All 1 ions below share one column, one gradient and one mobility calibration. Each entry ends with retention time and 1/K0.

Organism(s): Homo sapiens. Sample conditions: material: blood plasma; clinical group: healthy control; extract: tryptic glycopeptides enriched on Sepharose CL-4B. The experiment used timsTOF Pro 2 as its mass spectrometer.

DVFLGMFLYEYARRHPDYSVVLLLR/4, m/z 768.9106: 24.2 min, 1/K0 0.948